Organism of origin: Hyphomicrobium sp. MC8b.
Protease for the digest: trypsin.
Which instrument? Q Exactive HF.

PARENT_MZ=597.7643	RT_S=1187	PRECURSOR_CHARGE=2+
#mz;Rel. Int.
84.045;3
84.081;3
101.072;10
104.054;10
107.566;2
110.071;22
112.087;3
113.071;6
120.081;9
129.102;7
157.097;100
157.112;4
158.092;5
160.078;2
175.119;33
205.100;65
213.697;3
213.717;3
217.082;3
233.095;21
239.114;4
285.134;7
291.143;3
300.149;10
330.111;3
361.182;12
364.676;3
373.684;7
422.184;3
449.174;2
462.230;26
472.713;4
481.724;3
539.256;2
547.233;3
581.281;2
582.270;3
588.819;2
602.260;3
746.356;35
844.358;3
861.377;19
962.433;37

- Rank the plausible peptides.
  TMTDFHTGER
How sure: 0.99

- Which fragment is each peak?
  84.05 imm(E-H2O)
104.05 imm(M)
110.07 imm(H)
112.09 imm(R-NH3)
120.08 imm(F)
158.09 y1-NH3
175.12 y1
205.10 a2
217.08 int(TD)
233.10 b2
239.11 int(HT)
285.13 int(FH)
291.14 y5-H2O++
300.15 y5++
361.18 y3
364.68 y6-H2O++
373.68 y6++
422.18 y7-H2O++
449.17 b4
462.23 y4
472.71 y8-H2O++
481.72 y8++
547.23 y9++
581.28 y5-H2O
582.27 y5-NH3
746.36 y6
844.36 y7-NH3
861.38 y7
962.43 y8

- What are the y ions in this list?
  y1, y3, y4, y5, y6, y7, y8 and y9.

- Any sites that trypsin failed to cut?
  None.

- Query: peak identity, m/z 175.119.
  That peak, m/z 175.119, is y1: the last residue (R), charge 1+.